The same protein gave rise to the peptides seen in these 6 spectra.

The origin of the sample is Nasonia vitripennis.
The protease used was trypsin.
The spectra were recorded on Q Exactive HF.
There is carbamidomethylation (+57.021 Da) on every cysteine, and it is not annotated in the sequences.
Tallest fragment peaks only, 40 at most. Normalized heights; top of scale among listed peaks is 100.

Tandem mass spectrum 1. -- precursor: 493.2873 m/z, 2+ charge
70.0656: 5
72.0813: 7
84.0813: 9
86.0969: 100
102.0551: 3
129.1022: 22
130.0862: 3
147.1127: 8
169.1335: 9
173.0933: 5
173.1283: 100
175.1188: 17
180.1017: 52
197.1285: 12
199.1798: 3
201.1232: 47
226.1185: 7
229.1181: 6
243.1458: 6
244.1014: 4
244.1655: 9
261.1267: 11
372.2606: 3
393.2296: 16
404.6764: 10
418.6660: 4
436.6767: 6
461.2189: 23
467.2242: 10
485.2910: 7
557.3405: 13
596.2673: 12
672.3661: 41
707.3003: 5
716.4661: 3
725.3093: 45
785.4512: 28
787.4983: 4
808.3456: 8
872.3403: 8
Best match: SLIDANKPK
How sure: 0.99
Explained peaks: Imm-P at 70.0656, Imm-K-NH3 at 84.0813, Imm-L/I at 86.0969, y1-H2O at 129.1022, y1-NH3 at 130.0862, y1 at 147.1127, a2 at 173.1283, b2 at 201.1232, int ID at 229.1181, int NK at 243.1458, y2 at 244.1655, y3 at 372.2606, y7^2 at 393.2296, y5 at 557.3405, y6 at 672.3661, y7 at 785.4512
Likely co-fragmented peptide: LM[Oxidation]EEYER, charge 2, m/z 493.22; its peaks: y1 at 175.1188, b2 at 261.1267, y3 at 467.2242, y4 at 596.2673, y5 at 725.3093, y6 at 872.3403

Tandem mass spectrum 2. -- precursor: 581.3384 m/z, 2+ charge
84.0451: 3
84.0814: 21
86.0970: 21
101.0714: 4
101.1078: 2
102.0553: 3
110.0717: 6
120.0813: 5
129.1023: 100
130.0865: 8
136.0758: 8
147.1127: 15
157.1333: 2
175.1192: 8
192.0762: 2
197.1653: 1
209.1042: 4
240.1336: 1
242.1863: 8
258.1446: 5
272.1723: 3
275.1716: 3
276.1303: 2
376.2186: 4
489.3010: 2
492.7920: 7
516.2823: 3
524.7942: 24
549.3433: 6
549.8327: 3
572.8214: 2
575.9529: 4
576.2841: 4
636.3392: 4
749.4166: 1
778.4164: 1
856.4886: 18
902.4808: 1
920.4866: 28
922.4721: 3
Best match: IKGNIM[Oxidation]LTQK
How sure: 0.99
Explained peaks: Imm-Q-NH3 at 84.0451, Imm-K-NH3 at 84.0814, Imm-L/I at 86.0970, Imm-Q at 101.0714, Imm-K at 101.1078, y1-H2O at 129.1023, y1-NH3 at 130.0865, y1 at 147.1127, b2 at 242.1863, y2-NH3 at 258.1446, y2 at 275.1716, y3 at 376.2186, y4 at 489.3010, y9-CH4SO^2 at 492.7920, y9-NH3^2 at 516.2823, y9^2 at 524.7942, p-NH3^2 at 572.8214, y5 at 636.3392, y6 at 749.4166, y8-CH4SO at 856.4886, y8-H2O at 902.4808, y8 at 920.4866

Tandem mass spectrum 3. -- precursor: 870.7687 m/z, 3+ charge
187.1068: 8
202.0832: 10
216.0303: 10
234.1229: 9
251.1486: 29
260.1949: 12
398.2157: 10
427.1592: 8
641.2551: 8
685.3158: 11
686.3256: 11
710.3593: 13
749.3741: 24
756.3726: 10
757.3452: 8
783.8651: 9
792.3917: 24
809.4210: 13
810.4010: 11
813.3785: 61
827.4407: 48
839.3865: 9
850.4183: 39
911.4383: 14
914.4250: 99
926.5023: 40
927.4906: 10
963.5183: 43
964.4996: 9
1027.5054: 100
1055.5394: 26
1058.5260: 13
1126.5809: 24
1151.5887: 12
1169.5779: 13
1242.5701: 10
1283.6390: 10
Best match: IHFQTTVVENNSNVITGAYM[Oxidation]DLK
How sure: 0.99
Explained peaks: b2 at 251.1486, y2 at 260.1949, b3 at 398.2157, y5 at 685.3158, b6-H2O at 710.3593, y7-CH4SO at 749.3741, b14-NH3^2 at 783.8651, b14^2 at 792.3917, b7-H2O at 809.4210, b7-NH3 at 810.4010, y7 at 813.3785, b7 at 827.4407, y8 at 914.4250, b8 at 926.5023, y9 at 1027.5054, b9 at 1055.5394, y10 at 1126.5809, b10-H2O at 1151.5887, b10 at 1169.5779, b11 at 1283.6390

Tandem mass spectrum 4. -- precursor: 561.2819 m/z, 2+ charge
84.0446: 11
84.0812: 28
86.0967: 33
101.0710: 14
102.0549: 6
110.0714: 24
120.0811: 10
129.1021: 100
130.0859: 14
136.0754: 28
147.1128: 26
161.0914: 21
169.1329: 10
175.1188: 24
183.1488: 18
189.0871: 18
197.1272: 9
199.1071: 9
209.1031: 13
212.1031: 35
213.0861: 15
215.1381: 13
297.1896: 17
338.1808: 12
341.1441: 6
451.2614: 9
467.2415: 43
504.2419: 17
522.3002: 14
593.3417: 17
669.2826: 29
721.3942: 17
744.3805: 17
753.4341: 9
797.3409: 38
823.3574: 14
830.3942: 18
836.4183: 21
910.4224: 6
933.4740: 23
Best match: TSPDQAAIYR
How sure: 0.99
Explained peaks: Imm-Q-NH3 at 84.0446, Imm-L/I at 86.0967, Imm-Q at 101.0710, Imm-Y at 136.0754, a2 at 161.0914, y1 at 175.1188, b2 at 189.0871, y2 at 338.1808, int PDQ at 341.1441, y3 at 451.2614, y8^2 at 467.2415, y4 at 522.3002, y5 at 593.3417, y6 at 721.3942, y7 at 836.4183, y8 at 933.4740

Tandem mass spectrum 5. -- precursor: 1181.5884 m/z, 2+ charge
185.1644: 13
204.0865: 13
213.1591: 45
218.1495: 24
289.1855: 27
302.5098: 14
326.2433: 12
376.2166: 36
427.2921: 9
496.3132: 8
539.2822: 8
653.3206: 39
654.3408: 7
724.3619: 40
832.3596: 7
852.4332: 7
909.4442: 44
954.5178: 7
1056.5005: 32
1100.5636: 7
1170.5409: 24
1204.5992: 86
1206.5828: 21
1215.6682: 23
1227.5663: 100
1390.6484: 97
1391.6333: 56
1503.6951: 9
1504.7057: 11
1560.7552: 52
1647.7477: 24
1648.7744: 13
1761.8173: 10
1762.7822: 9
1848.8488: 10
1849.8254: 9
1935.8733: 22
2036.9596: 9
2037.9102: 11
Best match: VILTSSNSGLYGNFGQANYSAAK
How sure: 0.99
Explained peaks: a2 at 185.1644, b2 at 213.1591, y2 at 218.1495, y3 at 289.1855, b3 at 326.2433, y4 at 376.2166, b4 at 427.2921, b5-H2O at 496.3132, y5 at 539.2822, y6 at 653.3206, y7 at 724.3619, y8 at 852.4332, y9 at 909.4442, b10-H2O at 954.5178, y10 at 1056.5005, y11 at 1170.5409, y12 at 1227.5663, y13 at 1390.6484, y14 at 1503.6951, y14 M+1 at 1504.7057, y15 at 1560.7552, y16 at 1647.7477, y17 at 1761.8173, y18 at 1848.8488, y19 at 1935.8733, y20 at 2036.9596

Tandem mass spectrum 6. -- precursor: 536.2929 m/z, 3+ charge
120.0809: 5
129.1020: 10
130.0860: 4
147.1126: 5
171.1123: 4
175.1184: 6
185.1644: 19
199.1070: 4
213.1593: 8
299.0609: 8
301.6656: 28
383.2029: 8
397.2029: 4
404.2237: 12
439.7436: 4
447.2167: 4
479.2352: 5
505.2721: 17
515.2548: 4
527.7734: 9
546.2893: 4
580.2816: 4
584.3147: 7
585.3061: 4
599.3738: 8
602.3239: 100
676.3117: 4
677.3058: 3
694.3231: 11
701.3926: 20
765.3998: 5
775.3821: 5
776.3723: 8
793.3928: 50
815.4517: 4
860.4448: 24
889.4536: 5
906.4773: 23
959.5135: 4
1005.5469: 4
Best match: NNIHTNVIVPTAASR
How sure: 0.99
Explained peaks: int PT-CO at 171.1123, y1 at 175.1184, int PT at 199.1070, y6^2 at 301.6656, b7^2 at 397.2029, y4 at 404.2237, b4 at 479.2352, y5 at 505.2721, b5 at 580.2816, y6-H2O at 584.3147, y6 at 602.3239, b6-H2O at 676.3117, b6 at 694.3231, y7 at 701.3926, a7 at 765.3998, b7-H2O at 775.3821, b7-NH3 at 776.3723, b7 at 793.3928, b8-NH3 at 889.4536, b8 at 906.4773, b9 at 1005.5469
Likely co-fragmented peptide: IVSNLVNDAK, charge 2, m/z 536.80; its peaks: y1 at 147.1126, b2 at 213.1593, y4 at 447.2167, y5 at 546.2893, y8 at 860.4448, y9 at 959.5135

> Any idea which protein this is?
Peroxisomal multifunctional enzyme type 2 (100123018, A0A7M7G8S9).

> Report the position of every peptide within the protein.
VILTSSNSGLYGNFGQANYSAAK (147-169), NNIHTNVIVPTAASR (186-200), TSPDQAAIYR (483-492), IHFQTTVVENNSNVITGAYMDLK (570-592), IKGNIMLTQK (701-710), SLIDANKPK (713-721).

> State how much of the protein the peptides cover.
The covered part amounts to 90 of 722 residues (12%).